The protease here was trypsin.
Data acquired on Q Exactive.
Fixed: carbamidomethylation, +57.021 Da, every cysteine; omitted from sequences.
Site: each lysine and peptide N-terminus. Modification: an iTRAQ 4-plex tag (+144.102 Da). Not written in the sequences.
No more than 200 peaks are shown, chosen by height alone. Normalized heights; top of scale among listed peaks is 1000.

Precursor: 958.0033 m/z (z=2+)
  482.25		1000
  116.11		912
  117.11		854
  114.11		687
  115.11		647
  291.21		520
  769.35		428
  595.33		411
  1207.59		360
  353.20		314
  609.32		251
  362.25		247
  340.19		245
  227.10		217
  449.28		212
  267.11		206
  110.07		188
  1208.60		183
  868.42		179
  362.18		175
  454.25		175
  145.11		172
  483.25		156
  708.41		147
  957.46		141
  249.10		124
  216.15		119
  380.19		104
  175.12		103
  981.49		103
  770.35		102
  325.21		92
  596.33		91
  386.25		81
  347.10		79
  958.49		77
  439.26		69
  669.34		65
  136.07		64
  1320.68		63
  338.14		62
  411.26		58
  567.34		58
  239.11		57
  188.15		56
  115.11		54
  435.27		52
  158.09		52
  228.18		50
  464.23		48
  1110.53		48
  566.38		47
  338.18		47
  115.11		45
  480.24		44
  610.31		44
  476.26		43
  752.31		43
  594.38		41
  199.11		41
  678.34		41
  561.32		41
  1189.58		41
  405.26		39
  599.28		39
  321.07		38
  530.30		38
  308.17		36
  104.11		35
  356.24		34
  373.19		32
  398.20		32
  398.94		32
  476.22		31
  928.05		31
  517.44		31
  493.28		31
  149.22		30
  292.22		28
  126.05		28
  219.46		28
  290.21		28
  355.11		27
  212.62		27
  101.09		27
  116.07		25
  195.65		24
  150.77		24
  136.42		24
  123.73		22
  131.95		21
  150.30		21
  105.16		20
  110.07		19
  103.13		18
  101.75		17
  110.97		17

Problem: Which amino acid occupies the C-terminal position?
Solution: Lysine [K].

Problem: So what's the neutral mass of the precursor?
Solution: The m/z less the proton mass (1.00728), all multiplied by 2, is 1913.992 Da.

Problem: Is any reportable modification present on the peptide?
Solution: No, none.

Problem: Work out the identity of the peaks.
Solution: y1 +K = 291.21 | y2 +A = 362.25 | y3 +S = 449.28 | y4 +C = 609.32 | y5 +C = 769.35 | y6 +V = 868.42 | y7 +L = 981.49 | y8 +E = 1110.53 | y9 +P = 1207.59 | y10 +L = 1320.68 | b1 +A = 216.15 | b2 +H = 353.20 | b3 +E = 482.25 | b4 +I = 595.33 | b5 +L = 708.41 | y5-NH3 = 752.31 | y9-H2O = 1189.58 | b3-H2O = 464.23 | a1 = 188.15 | a2 = 325.21 | a3 = 454.25 | a4 = 567.34 | internal PE-CO = 199.11 | internal PE = 227.10 | internal HE-CO = 239.11 | internal HE-H2O = 249.10 | internal HE = 267.11 | internal CC = 321.07 | internal LPE = 340.19 | internal HEI-H2O = 362.18 | internal LVC = 373.19 | internal HEI = 380.19 | internal PELV = 439.26 | internal HEIL = 493.28 | internal PELVC = 599.28 | immonium H = 110.07 | tag ion = 145.11 | tag reporter = 114.11 | tag reporter = 115.11 | tag reporter = 115.11 | tag reporter = 115.11 | tag reporter = 116.11 | tag reporter = 117.11 | y1 isotope = 292.22 | b3 isotope = 483.25 | b4 isotope = 596.33 | y5 isotope = 770.35 | y9 isotope = 1208.60

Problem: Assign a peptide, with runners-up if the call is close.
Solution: AHEILPELVCCSAK
P(correct): 99%
Not ruled out: nothing close

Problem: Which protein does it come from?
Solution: T-complex protein 1 subunit theta (Cct8, P42932), residues 139 to 152; the same sequence is also encoded elsewhere (other genes: 1).

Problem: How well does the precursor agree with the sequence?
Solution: The computed m/z is 958.0046; the error is therefore -1.4 ppm.

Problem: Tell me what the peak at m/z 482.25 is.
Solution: m/z 482.25 is b3: the first 3 residues (AHE), charge 1+.